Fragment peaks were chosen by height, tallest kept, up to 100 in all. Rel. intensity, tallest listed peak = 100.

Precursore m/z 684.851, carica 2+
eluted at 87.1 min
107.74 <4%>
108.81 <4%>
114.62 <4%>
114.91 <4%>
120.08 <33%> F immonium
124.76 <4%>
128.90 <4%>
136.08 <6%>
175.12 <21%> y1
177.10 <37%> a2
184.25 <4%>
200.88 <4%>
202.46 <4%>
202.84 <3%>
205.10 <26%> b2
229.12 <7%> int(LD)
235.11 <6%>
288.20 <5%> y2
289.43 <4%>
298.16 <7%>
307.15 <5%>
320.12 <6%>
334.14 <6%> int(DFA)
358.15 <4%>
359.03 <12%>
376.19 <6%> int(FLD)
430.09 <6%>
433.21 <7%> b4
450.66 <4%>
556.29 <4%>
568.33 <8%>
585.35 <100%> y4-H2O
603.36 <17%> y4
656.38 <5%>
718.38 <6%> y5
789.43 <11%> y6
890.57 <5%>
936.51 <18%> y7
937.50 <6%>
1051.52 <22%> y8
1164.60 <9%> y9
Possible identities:
#1 GFLDFADW(ox)LIR, likely
Measured neutral mass: 1367.687 Da

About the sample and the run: The sample was taken from Aspergillus brasiliensis CBS 101740. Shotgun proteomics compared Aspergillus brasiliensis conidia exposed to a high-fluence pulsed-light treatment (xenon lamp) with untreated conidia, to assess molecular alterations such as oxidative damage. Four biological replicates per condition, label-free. The sample: strain: CBS 101740; material: conidia; treatment: pulsed light; dose: 1.24 J/cm2. Protease for the digest: trypsin. Analysis was carried out on Q Exactive HF.